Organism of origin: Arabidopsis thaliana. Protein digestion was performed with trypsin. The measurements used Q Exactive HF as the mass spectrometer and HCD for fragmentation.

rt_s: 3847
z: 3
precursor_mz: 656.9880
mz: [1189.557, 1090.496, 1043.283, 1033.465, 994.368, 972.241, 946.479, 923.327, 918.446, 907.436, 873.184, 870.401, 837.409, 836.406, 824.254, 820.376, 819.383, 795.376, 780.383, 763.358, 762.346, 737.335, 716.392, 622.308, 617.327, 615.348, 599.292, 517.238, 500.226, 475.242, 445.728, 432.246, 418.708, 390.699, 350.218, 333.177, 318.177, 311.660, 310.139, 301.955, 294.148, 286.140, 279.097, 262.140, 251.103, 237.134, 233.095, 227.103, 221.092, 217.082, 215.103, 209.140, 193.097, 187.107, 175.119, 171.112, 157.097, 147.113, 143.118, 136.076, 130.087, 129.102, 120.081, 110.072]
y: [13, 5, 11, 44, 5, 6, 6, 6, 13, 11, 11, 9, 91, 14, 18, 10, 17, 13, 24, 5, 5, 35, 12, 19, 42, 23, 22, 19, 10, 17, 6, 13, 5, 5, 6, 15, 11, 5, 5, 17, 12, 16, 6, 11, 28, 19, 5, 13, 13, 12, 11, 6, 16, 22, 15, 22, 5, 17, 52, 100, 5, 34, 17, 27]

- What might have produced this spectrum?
  YGAAHVYGVDVGYGQVADK, very strong, 99%

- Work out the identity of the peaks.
  136.076  imm. Y
837.409  y8
143.118  internal-VA-CO
1033.465  b10
617.327  y6
129.102  y1-H2O
110.072  imm. H
780.383  y7
599.292  b6
171.112  internal-VA
187.107  internal-VD-CO
517.238  b10++
237.134  internal-HV
147.113  y1
819.383  b8
193.097  a2
286.140  internal-VAD
333.177  y3
918.446  b9
221.092  b2
795.376  y15-NH3++
432.246  y4
1189.557  b12
262.140  y2
215.103  internal-VD
500.226  b5
820.376  y8-NH3
209.140  internal-HV-CO
763.358  y7-NH3
130.087  y1-NH3
157.097  internal-GV
390.699  y7++
762.346  b7

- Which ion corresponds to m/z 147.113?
  The peak at m/z 147.113 comes from y1, that is, the last residue (K), charge 1+.

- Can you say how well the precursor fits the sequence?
  Calc. m/z 656.9865, error +2.2 ppm.

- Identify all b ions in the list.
  b2, b5, b6, b7, b8, b9, b10 and b12.

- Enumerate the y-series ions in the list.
  y1, y2, y3, y4, y6, y7 and y8.